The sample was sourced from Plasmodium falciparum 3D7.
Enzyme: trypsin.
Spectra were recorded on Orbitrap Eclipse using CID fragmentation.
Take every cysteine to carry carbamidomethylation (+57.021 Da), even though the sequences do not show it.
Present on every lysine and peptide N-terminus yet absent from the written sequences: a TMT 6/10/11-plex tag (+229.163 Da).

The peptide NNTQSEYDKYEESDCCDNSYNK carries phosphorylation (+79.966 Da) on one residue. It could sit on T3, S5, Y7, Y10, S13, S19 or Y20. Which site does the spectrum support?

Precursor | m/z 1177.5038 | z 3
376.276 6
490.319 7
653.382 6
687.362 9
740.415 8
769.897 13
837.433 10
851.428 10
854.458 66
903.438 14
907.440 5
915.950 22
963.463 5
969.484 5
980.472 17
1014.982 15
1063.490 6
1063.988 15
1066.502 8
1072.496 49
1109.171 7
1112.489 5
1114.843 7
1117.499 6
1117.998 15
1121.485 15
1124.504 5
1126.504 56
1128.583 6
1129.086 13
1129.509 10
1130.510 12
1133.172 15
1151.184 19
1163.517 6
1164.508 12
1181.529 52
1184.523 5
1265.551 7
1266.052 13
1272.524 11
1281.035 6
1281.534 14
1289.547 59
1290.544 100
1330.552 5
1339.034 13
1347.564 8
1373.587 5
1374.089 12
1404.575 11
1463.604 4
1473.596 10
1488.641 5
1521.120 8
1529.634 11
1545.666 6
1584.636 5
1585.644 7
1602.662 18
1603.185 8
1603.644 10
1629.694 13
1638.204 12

S13, not Y10, is consistent with b10++ at 851.428, b11++ at 915.950 and b12++ at 980.472. S13 fits b11++ at 915.950, b12++ at 980.472 and b8 at 1181.529; the alternative, Y7, fails to. y5 at 854.458, b14++ at 1121.485 and y8 at 1289.547 can be explained by S13 but not by S19. The modification is on S13: NNTQSEYDKYEES[Phospho]DCCDNSYNK.

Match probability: 0.99
Interpreted peaks: 376.276 y1, 490.319 y2, 653.382 y3, 687.362 b4, 740.415 y4, 769.897 b9++, 837.433 y5-NH3, 851.428 b10++, 854.458 y5, 903.438 b6, 907.440 b11-NH3++, 915.950 b11++, 969.484 y6, 980.472 b12++, 1014.982 b13-H3PO4++, 1066.502 b7, 1072.496 b14-H3PO4++, 1112.489 y7-NH3, 1121.485 b14++, 1126.504 y14-H3PO4++, 1129.509 y7, 1130.510 y7 M+1, 1163.517 b8-H2O, 1164.508 b8-NH3, 1181.529 b8, 1265.551 y16-H3PO4++, 1266.052 y16-H3PO4++ M+1, 1272.524 y8-NH3, 1289.547 y8, 1339.034 b17++, 1373.587 y18-H3PO4++, 1374.089 y18-H3PO4++ M+1, 1404.575 y9, 1473.596 y10-H3PO4, 1585.644 y21-NH3++